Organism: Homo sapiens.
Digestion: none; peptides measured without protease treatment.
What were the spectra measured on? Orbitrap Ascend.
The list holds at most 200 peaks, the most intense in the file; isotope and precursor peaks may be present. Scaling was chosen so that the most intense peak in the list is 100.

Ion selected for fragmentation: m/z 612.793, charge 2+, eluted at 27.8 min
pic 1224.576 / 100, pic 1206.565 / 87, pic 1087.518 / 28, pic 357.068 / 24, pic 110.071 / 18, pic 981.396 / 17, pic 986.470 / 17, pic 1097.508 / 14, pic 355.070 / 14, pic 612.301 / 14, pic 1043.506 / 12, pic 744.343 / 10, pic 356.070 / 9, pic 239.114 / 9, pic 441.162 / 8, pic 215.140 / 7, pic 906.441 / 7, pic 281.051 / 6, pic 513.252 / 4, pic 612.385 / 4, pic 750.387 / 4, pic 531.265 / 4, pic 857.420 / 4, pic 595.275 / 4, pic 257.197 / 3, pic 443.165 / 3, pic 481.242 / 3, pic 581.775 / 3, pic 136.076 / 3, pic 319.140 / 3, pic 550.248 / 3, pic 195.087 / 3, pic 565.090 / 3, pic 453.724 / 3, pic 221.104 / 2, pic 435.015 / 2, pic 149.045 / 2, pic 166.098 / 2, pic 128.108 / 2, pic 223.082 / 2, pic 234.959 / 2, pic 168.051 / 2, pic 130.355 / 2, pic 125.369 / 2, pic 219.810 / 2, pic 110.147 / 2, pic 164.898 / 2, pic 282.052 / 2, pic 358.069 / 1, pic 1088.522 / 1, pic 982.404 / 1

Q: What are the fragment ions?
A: 319.140 is y2+ +HY, 744.343 is y6+, 857.420 is y7+ +L, 986.470 is y8+ +E, 1087.518 is y9+ +T, 239.114 is b2+ +HT, 481.242 is b4+ +EL, 906.441 is b8+, 453.724 is b8++, 1043.506 is b9+ +H, 221.104 is b2-H2O+, 513.252 is b9-H2O++, 1224.576 is parent+, 110.071 is immonium H, 136.076 is immonium Y, 1088.522 is y9+ isotope

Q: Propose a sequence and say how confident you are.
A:
  HTELPRGDHY (0.99)

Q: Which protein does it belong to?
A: Bone morphogenetic protein receptor type-2 (BMPR2, Q13873), residues 316 to 325.